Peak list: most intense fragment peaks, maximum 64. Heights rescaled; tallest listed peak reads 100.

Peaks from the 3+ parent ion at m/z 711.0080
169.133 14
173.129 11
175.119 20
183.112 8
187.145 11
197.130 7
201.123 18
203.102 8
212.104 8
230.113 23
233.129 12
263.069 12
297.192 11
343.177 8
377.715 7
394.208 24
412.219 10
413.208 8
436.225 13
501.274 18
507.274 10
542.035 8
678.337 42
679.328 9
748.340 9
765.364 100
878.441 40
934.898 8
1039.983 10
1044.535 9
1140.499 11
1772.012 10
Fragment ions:
| m/z | ion |
|---|---|
| 175.119 | y1 |
| 436.225 | y4 |
| 507.274 | y5 |
| 678.337 | y7 |
| 765.364 | y8 |
| 878.441 | y9 |
| 1140.499 | y11 |
| 230.113 | b3 |
| 748.340 | y8-NH3 |
| 212.104 | b3-H2O |
| 412.219 | b5-H2O |
| 173.129 | int LS-CO |
| 183.112 | int LS-H2O |
| 201.123 | int LS |
| 263.069 | int DM(+15.99) |
Putative peptide: AGTLSITEFADM(+15.99)LSGNAGGFR
Reliability: 90%
Calculated mass: 2130.0052 Da
Mass error: -1.4 ppm
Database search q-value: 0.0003
Protein: Plectin (PLEC, Q15149)
Species: Homo sapiens
Precursor neutral mass: 2130.002 Da

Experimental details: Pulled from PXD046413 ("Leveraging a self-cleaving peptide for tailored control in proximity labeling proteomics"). The analysed material came from Homo sapiens. The sample: material: cells; extract: streptavidin pull-down of biotinylated proteins. For digestion, trypsin was used. MS used: Q Exactive HF. Fragments with a clear isotope pattern were recalculated as singly charged ions.